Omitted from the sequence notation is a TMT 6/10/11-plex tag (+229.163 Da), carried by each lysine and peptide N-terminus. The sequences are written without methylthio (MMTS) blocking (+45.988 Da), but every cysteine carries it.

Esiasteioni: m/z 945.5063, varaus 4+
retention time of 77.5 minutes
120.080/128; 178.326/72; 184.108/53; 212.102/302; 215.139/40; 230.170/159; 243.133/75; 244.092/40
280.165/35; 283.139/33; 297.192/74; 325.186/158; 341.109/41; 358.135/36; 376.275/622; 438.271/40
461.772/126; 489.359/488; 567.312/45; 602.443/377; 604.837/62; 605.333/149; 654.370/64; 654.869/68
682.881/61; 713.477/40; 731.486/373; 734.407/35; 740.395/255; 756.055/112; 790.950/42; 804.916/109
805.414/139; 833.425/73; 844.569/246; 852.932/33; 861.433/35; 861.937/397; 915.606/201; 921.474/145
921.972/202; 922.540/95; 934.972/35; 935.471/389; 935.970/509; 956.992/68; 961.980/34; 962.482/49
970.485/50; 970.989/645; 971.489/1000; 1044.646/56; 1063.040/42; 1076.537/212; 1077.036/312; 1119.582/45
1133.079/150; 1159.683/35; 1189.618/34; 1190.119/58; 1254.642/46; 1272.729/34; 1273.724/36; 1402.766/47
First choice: YGKDATNVGDEGGFAPNILENNEALELLK [almost certain, 99%]
PTMs: only the fixed ones
Formula: C159[13C]12H271N38[15N]3O54
Matched intensity: 87%
Bond coverage: 21 of 28
Assignments: 120.08 is F immonium, 184.11 is int PN-CO, 212.10 is int PN, 215.14 is int LE-CO, 230.17 is tag ion, 243.13 is int LE, 244.09 is int EN, 283.14 is int APN, 325.19 is int PNI, 358.14 is int ENN, 376.28 is y(1), 438.27 is int PNIL, 461.77 is b(4)++, 489.36 is y(2), 567.31 is int PNILE, 602.44 is y(3), 604.84 is b(7)++, 654.37 is b(8)++, 654.87 is b(8)++ M+1, 682.88 is b(9)++, 713.48 is y(4)-H2O, 731.49 is y(4), 740.40 is b(10)++, 804.92 is b(11)++, 805.41 is b(11)++ M+1, 833.43 is b(12)++, 844.57 is y(5), 852.93 is b(13)-H2O++, 861.94 is b(13)++, 915.61 is y(6), 922.54 is b(4), 935.47 is b(14)++, 935.97 is b(14)++ M+1, 961.98 is b(15)-H2O++, 962.48 is b(15)-NH3++, 970.99 is b(15)++, 971.49 is b(15)++ M+1, 1044.65 is y(7), 1076.54 is b(17)++, 1077.04 is b(17)++ M+1, 1133.08 is b(18)++, 1189.62 is b(19)++, 1190.12 is b(19)++ M+1, 1272.73 is y(9), 1273.72 is y(9) M+1

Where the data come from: Sample organism: Mus musculus. Conditions of this sample: strain: C57BL/6J; material: quadriceps muscle; extract: TiO2 phosphopeptide enrichment (acetyl-lysine flow-through); sex: female; mixed groups: young, aged, aged + Corylin, pooled reference. The proteins were cleaved with trypsin. The mass spectrometer used for acquisition was Orbitrap Fusion Lumos.